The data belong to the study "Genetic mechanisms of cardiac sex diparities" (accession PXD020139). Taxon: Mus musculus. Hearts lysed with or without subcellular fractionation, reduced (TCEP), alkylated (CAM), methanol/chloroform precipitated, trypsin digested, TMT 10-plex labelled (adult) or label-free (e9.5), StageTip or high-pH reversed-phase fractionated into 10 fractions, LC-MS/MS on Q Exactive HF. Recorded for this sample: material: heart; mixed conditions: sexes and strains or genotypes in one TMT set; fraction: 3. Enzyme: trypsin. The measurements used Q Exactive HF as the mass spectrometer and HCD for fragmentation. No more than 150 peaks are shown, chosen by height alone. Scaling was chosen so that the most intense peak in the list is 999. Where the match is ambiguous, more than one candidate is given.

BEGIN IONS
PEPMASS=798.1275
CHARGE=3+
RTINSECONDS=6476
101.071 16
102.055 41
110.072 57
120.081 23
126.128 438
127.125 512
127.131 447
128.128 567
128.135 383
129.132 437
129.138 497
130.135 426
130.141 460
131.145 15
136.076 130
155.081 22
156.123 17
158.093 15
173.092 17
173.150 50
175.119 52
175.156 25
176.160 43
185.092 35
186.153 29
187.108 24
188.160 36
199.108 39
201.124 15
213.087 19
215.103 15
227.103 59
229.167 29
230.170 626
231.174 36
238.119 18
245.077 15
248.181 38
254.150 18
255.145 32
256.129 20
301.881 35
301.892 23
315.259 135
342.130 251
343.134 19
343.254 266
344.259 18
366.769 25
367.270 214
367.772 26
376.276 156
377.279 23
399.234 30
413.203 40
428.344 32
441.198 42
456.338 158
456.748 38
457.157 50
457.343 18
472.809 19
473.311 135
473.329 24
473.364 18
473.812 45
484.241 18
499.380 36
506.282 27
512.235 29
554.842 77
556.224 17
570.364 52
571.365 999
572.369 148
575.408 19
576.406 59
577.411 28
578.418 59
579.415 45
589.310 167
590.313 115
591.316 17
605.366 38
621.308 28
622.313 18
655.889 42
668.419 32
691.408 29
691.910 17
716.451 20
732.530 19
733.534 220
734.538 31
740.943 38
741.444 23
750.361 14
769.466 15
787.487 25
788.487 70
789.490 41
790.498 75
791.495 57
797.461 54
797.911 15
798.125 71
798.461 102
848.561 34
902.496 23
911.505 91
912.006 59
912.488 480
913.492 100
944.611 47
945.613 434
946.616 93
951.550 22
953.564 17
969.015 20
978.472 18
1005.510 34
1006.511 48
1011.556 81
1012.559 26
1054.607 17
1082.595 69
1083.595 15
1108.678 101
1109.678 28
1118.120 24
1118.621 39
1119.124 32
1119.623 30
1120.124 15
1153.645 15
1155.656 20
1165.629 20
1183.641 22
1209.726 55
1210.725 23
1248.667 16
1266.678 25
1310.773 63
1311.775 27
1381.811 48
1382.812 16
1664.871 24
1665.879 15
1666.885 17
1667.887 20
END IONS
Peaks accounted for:
571.365  b3
230.170  tag ion
128.128  tag reporter
127.125  tag reporter
129.138  tag reporter
912.488  b6
130.141  tag reporter
127.131  tag reporter
126.128  tag reporter
129.132  tag reporter
945.613  y4
130.135  tag reporter
128.135  tag reporter
343.254  b1
342.130  internal DPE
733.534  y2
367.270  y2++
456.338  b2
376.276  y1
572.369  b3 isotope
315.259  a1
473.311  y4++
136.076  Y immonium
798.461  precursor+++ isotope
1108.678  y5
913.492  b6 isotope
946.616  y4 isotope
911.505  y12++
1011.556  b7
554.842  y5++
798.125  precursor+++
1082.595  b8
1310.773  y7
912.006  y12++ isotope
227.103  internal PE
1209.726  y6
457.157  internal DPED
1381.811  y8
473.812  y4++ isotope
441.198  internal PEDV
655.889  y7++
102.055  E immonium
199.108  internal PE-CO
605.366  y6++
740.943  y9++
231.174  tag ion isotope
185.092  internal DP-CO
848.561  y3
668.419  b4
428.344  a2
734.538  y2 isotope
512.235  internal PEDVA
691.408  y8++
1109.678  y5 isotope
1311.775  y7 isotope
1012.559  b7 isotope
367.772  y2++ isotope
1266.678  b10-H2O
187.108  internal DV-CO
902.496  y12-H2O++
1210.725  y6 isotope
377.279  y1 isotope
741.444  y9++ isotope
155.081  internal AT-H2O
1183.641  b9
969.015  y13++
1165.629  b9-H2O
213.087  internal DP
343.134  internal DPE isotope
457.343  b2 isotope
344.259  b1 isotope
173.092  internal AT
691.910  y8++ isotope
1382.812  y8 isotope
131.145  tag reporter
1083.595  b8 isotope
215.103  internal DV
245.077  internal ED
Possible identities:
1. (+229.16)-LLDPEDVATTYPDK(+229.16)K(+229.16) 99%
Molecular formula: C100[13C]12H181N20[15N]3O33; Theoretical neutral mass: 2391.3506 Da; Precursor mass error: +4.2 ppm; Source protein: Dystrophin (Dmd, P11531); Organism: Mus musculus; Measured neutral mass: 2391.361 Da; Order taken from the database: E5-D6